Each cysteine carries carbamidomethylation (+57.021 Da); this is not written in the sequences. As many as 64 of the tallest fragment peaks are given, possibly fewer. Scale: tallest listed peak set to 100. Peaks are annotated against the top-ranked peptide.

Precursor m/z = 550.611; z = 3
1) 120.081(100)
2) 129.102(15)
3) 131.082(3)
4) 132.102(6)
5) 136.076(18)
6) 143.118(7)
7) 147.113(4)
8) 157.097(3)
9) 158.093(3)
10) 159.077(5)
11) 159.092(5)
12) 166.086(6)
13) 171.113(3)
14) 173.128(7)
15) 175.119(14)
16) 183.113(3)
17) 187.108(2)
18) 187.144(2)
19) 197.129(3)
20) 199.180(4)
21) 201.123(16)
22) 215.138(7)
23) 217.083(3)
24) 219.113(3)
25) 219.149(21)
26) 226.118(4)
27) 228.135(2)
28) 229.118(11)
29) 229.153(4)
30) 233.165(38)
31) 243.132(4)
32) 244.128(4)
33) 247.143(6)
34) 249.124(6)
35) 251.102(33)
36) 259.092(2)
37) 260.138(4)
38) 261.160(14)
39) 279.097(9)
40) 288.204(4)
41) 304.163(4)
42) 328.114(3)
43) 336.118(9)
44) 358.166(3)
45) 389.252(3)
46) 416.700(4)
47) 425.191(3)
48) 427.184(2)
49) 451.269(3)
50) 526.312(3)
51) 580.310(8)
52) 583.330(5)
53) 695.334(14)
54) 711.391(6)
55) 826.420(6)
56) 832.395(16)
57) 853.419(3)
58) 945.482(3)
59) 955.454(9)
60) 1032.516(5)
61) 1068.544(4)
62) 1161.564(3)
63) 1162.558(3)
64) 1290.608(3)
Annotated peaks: y(1) +R (175.119), y(2) +I (288.204), y(3) +Y (451.269), y(4) +E (580.310), y(5) +D (695.334), y(6) +H (832.395), y(6)^2+ (416.700), y(7) +I (945.482), y(8) +S (1032.516), y(9) +E (1161.564), y(10) +E (1290.608), b(2) +LF (261.160), y(1)-17 (158.093), a(2) (233.165), int(SI-28) (173.128), int(SI-18) (183.113), int(SI) (201.123), int(ES) (217.083), int(FV-28) (219.149), int(VE) (229.118), int(FV) (247.143), int(EE) (259.092), imm. F (120.081), imm. Y (136.076), y(9) iso1 (1162.558)
Likeliest peptide: LFVEESIHDEYIR (prob. 0.99)
Modified residues: none; Monoisotopic mass: 1648.8097 Da; Explained intensity: 60%; Bond coverage: 11 of 12; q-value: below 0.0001; Precursor neutral mass: 1648.811 Da; Order not fixed by the main ion series: L1-F2

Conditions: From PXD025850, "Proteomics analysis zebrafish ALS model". Sample from Danio rerio. The protease used was trypsin. The mass spectrometer was Q Exactive.